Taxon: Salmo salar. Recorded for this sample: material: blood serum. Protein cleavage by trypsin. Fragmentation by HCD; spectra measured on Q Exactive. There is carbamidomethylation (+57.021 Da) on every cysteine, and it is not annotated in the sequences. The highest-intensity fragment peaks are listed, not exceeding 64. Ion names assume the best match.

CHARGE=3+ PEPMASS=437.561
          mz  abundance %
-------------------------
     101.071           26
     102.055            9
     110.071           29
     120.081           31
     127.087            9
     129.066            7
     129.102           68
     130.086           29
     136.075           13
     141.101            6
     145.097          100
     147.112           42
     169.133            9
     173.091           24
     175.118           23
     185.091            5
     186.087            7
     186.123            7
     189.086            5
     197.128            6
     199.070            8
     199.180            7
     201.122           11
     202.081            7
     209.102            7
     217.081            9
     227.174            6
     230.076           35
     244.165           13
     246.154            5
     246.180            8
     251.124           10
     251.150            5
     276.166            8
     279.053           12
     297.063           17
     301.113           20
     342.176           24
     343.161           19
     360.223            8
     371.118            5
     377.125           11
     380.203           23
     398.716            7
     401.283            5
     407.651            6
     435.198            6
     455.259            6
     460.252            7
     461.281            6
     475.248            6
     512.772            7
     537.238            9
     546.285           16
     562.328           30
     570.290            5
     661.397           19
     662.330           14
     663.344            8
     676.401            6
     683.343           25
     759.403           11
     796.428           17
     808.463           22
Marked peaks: 147.112: y1 +K, 246.180: y2 +V, 360.223: y3 +N, 475.248: y4 +D, 546.285: y5 +A, 683.343: y6 +H, 342.176: y6++, 796.428: y7 +I, 398.716: y7++, 455.259: y8++ +I, 512.772: y9++ +D, 173.091: b2 +TA, 129.102: y1-H2O, 130.086: y1-NH3, 145.097: a2, 301.113: AND internal, 343.161: NDI internal, 110.071: imm H
Top candidate: TANDIIHADNVK
How sure: 0.99
Modified residues: none
Calculated monoisotopic mass: 1309.6626 Da
Share of listed intensity explained: 47%
Cleavages seen: 10 of 11
Measured neutral mass: 1309.661 Da
Stretches of unproven order: T1-A2